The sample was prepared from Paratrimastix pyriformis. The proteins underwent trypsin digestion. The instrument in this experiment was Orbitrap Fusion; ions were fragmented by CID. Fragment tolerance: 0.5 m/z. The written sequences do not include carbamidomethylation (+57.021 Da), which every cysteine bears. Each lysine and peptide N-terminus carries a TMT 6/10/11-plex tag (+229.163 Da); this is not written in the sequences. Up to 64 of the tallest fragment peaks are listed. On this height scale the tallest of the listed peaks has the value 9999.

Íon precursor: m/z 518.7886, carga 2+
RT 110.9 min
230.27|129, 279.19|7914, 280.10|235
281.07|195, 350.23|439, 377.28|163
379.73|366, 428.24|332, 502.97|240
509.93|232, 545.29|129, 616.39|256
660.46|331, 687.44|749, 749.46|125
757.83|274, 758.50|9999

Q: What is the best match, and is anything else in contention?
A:
1. AMLAAAPY	0.99

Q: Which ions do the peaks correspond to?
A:
m/z 279.19: y2
m/z 350.23: y3
m/z 509.93: p-H2O^2+
m/z 616.39: b4
m/z 687.44: b5
m/z 758.50: b6

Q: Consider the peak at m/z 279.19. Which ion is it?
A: m/z 279.19 represents y2, namely the last 2 residues (PY), charge 1+.